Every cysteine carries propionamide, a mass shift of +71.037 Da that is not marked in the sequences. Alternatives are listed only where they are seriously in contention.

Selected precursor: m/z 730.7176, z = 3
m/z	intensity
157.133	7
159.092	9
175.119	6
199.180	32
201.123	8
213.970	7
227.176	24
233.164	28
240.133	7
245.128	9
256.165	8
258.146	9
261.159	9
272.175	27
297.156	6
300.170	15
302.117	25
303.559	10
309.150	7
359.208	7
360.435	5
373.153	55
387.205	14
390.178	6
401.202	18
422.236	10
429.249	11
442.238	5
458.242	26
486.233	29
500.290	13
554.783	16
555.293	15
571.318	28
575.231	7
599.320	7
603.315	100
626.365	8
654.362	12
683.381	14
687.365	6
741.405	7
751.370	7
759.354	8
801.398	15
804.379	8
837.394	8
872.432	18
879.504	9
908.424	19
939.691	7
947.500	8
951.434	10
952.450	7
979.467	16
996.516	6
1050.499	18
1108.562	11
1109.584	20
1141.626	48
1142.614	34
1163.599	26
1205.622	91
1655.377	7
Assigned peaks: 751.37 y6; 1108.56 y9 +PFI; 554.78 y9^2; 1205.62 y10 +P; 603.32 y10^2; 227.18 b2 +IL; 429.25 b4 +MA; 500.29 b5 +A; 654.36 b7 +PG; 801.40 b8 +M[Oxidation]; 872.43 b9 +A; 258.15 y2-H2O; 687.37 y6-CH4SO; 1141.63 y10-CH4SO; 571.32 y10-CH4SO^2; 199.18 a2; 626.37 a7; 240.13 AAP internal; 297.16 AAPG internal; 302.12 PGM[Oxidation] internal; 373.15 APGM[Oxidation] internal; 387.21 LMAA internal
Potential peptides:
1) ILMAAPGM[Oxidation]AIPPFIM[Oxidation]NTLEK - probable, 90%
PTMs: oxidation on M8 and oxidation on M15
Molecular formula: C99H164N22O27S3
Calculated mass: 2189.1298 Da
Error: +0.5 ppm
Matched intensity: 52%
Backbone bonds with an ion: 9 of 19
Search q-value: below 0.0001
Protein: Sideroflexin-1 (SFXN1, Q5E9M8)
Protein's organism: Bos taurus
Residues whose order the peaks leave open: M3-A4, P6-G7, P12-I14, M15-K20

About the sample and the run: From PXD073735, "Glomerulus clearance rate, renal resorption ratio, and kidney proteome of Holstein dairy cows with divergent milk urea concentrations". Source species: Bos taurus. Digestion was done with trypsin. Acquisition instrument: Q Exactive HF.